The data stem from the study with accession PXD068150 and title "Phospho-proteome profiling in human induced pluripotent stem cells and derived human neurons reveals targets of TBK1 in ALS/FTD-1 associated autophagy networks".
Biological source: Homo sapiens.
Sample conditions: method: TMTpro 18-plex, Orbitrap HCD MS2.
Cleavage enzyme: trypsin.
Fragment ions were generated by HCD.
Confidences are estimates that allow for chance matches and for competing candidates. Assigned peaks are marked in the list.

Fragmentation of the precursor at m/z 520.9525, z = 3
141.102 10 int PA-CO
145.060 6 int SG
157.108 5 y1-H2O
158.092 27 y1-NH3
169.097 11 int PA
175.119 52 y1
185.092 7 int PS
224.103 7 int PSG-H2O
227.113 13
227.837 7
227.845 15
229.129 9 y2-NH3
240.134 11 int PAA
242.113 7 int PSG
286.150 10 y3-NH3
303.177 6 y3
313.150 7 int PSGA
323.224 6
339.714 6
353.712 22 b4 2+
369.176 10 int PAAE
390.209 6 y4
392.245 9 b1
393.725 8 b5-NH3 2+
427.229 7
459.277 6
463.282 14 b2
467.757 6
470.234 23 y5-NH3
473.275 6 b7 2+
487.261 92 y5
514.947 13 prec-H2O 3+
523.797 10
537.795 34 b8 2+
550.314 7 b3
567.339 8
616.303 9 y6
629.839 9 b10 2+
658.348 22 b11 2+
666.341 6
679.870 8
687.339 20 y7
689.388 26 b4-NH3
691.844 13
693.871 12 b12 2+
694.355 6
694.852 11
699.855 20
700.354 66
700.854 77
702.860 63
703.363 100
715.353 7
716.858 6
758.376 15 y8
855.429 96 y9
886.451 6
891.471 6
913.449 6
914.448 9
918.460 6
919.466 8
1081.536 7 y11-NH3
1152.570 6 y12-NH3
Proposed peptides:
#1 (tmtpro)-SASRPAAEPSGAR	firm, 99%
Matched intensity: 56%; Cleavages seen: 12 of 12; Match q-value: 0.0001; Protein match: Protein FAM171A2 (FAM171A2, A8MVW0)